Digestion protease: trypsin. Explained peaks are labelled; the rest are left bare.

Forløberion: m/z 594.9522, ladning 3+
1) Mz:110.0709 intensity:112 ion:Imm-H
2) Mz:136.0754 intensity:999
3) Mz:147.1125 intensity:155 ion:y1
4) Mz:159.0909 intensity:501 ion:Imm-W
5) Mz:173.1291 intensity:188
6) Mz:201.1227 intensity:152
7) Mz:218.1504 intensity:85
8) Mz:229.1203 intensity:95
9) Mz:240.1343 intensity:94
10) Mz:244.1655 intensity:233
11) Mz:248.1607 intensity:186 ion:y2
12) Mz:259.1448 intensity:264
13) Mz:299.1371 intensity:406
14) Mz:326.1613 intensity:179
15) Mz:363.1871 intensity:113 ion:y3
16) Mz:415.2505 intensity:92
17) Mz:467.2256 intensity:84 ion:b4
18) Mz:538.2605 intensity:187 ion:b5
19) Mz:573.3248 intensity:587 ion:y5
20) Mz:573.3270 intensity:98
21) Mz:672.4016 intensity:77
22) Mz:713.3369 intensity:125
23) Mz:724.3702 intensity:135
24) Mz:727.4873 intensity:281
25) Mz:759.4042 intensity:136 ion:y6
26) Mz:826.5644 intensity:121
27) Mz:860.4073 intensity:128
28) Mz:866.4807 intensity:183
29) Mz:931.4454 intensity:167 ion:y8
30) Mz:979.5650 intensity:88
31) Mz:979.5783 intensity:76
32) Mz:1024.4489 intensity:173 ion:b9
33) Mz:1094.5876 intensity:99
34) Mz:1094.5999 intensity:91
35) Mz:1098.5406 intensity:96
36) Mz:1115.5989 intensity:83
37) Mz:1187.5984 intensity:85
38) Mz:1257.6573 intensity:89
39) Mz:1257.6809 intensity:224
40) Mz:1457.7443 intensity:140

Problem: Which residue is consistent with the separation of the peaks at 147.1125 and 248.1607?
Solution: The gap is 101.0482, which matches threonine (T), residue mass 101.0477.

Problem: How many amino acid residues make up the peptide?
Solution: Number of residues: 15.

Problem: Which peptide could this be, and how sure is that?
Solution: TDLHAWQGDWPLDTK
How sure: 99%
Other contenders: none

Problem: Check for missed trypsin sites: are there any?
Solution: None.

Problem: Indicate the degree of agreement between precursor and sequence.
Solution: Using the theoretical m/z of 594.9530, one obtains an error of -1.4 ppm.

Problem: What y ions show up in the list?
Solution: y1, y2, y3, y5, y6 and y8.